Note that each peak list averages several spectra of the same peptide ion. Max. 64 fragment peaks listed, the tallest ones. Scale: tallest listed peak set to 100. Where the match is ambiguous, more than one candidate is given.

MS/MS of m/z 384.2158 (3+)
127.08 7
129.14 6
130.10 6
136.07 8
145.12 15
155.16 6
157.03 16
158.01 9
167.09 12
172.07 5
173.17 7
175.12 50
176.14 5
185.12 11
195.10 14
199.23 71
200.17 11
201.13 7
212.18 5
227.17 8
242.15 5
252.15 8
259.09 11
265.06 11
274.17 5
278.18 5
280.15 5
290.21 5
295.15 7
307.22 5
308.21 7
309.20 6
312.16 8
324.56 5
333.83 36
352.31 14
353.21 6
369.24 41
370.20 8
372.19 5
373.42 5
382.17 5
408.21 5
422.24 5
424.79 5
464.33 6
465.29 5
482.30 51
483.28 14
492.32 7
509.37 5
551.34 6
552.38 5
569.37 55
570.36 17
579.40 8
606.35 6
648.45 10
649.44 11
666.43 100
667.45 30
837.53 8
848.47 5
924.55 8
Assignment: LISGNPSLGHR
Confidence: 0.99
Runners-up: none in contention
Formula: C49H83N17O15
Intensity explained: 61%
Bond coverage: 8 of 10
Residues the ladder does not order: G4-N5
Peak labels:
175.12,y1
199.23,a2
227.17,b2
295.15,y2-NH3
312.16,y2
333.83,y6++
369.24,y3
370.20,y3 isotope
464.33,y4-H2O
482.30,y4
483.28,y4 isotope
551.34,y5-H2O
569.37,y5
570.36,y5 isotope
666.43,y6
667.45,y6 isotope
837.53,y8
924.55,y9

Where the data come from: Species of origin: Zea mays. Peptides were fragmented with HCD. Fragments were measured at unit resolution, so match them within 0.5 m/z.